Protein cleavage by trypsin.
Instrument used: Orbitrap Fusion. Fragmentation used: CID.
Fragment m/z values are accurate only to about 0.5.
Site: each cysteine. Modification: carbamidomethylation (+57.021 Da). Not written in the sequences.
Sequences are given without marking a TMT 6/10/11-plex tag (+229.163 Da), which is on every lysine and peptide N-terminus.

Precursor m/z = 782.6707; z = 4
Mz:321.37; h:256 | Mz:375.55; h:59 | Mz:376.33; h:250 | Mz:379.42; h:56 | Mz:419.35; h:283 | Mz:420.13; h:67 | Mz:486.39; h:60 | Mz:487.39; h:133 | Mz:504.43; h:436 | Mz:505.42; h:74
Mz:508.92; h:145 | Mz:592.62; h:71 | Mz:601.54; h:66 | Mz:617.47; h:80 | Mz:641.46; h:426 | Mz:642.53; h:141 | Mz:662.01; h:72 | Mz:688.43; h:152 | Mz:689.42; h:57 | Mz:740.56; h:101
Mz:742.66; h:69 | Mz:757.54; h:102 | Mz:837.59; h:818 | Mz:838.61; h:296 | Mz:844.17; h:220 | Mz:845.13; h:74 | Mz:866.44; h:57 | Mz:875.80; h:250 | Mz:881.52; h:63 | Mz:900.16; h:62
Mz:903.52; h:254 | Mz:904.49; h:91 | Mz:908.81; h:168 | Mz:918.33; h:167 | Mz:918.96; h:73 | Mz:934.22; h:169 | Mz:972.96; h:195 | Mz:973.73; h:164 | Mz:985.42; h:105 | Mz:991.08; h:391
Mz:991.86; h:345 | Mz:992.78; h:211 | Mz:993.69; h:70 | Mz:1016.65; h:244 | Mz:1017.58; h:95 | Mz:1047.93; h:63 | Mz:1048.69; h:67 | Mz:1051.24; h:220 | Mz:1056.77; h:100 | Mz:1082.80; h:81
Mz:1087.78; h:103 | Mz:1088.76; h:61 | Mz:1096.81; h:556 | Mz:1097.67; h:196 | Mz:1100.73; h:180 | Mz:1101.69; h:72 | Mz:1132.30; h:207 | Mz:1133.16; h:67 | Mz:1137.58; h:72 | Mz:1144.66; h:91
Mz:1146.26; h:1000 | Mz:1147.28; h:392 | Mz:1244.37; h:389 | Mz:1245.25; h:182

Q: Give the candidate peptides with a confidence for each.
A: {"VCQASQLQGQKEESCVPVHQK": 0.99}

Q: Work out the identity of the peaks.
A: 321.37 y3^2, 376.33 y1, 419.35 y5^2, 486.39 y2-H2O, 487.39 y2-NH3, 504.43 y2, 505.42 y2 iso1, 617.47 b3, 641.46 y3, 642.53 y3 iso1, 688.43 b4, 689.42 b4 iso1, 740.56 y4, 757.54 b5-H2O, 837.59 y5, 838.61 y5 iso1, 844.17 b11^2, 875.80 b19^3, 903.52 b6, 904.49 b6 iso1, 908.81 b12^2, 918.33 b20^3, 934.22 y20^3, 972.96 b13^2, 1016.65 b7, 1017.58 b7 iso1, 1056.77 y14^2, 1087.78 b15-H2O^2, 1096.81 b15^2 or y7, 1144.66 b8, 1146.26 b16^2, 1244.37 b18^2

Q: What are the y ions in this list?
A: y1, y2, y3, y4, y5, y14 and y20.

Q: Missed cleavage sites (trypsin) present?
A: Missed cleavages: 1; C-terminal to K11.

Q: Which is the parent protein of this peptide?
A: A-kinase anchor protein 1, mitochondrial (AKAP1, Q92667), residues 375 to 395.